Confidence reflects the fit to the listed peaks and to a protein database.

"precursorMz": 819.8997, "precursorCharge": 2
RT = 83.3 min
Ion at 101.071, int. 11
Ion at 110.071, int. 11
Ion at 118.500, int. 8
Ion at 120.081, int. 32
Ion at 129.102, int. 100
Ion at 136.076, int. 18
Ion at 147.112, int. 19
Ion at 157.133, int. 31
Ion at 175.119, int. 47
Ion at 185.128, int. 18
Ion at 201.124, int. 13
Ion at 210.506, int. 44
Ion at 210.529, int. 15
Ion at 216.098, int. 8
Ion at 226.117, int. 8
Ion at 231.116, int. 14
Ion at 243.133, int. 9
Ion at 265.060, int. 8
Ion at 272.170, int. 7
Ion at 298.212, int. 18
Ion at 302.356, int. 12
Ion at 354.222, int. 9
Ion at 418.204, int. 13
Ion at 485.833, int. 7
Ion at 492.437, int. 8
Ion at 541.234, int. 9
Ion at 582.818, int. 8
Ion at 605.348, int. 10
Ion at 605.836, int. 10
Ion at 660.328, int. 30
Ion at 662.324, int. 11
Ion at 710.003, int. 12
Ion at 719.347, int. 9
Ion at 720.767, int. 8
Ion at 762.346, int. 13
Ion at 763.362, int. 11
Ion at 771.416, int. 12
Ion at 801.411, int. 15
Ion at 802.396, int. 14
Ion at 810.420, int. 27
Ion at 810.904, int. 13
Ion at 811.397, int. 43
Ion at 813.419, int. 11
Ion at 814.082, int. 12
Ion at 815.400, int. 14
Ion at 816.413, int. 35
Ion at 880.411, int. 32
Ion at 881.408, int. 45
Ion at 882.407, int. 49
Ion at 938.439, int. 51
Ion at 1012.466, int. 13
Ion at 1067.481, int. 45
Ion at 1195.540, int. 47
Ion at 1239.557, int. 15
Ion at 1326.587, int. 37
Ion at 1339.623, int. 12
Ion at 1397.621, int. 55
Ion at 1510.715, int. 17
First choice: KLAMQEFMEINER - confident, 99%
Calculated monoisotopic mass: 1637.7905 Da | Explained intensity: 32% | Bond coverage: 9 of 12 | Source protein: Serine/threonine-protein kinase MRCK alpha (CDC42BPA, Q5VT25) | Residues: 573-585
Annotation:
ion	m/z
Q immonium	101.071
F immonium	120.081
y1	175.119
y3	418.204
y5	660.328
precursor-H2O++	810.904
y7	938.439
y8	1067.481
y9	1195.540
y10	1326.587
y11	1397.621
y12	1510.715

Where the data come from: The sample comes from Homo sapiens. Sample conditions: material: cultured breast cancer cells. Peptides were produced with trypsin as the protease. The data were collected using HCD fragmentation.